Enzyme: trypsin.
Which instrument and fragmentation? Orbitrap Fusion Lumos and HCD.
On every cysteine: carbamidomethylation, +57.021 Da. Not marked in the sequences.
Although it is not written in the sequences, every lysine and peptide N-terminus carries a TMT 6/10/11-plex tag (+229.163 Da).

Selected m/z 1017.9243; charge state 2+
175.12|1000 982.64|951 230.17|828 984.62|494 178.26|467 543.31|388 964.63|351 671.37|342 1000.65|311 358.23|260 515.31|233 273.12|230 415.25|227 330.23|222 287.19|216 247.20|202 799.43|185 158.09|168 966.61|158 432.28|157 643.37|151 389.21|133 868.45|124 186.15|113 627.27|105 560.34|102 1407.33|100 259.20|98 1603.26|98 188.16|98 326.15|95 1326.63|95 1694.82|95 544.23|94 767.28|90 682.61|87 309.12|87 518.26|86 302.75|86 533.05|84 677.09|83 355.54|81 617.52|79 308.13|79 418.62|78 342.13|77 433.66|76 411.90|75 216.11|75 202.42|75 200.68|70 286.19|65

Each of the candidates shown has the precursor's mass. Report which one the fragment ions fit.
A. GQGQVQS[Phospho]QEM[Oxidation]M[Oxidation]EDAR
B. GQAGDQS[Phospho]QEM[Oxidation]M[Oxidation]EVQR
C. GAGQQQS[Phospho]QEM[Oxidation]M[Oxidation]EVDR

C; GAGQQQS[Phospho]QEM[Oxidation]M[Oxidation]EVDR. b and y ion matches: 3 for A, 4 for B and 9 for C.

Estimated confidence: 99%
Assigned peaks: y1-NH3 (158.09), y1 (175.12), tag ion (230.17), a1 (259.20), y2-NH3 (273.12), b1 (287.19), a2 (330.23), b2 (358.23), y3 (389.21), b3 (415.25), a4 (515.31), y4 (518.26), b4 (543.31), a5 (643.37), b5 (671.37), b6 (799.43), b7-H3PO4 (868.45)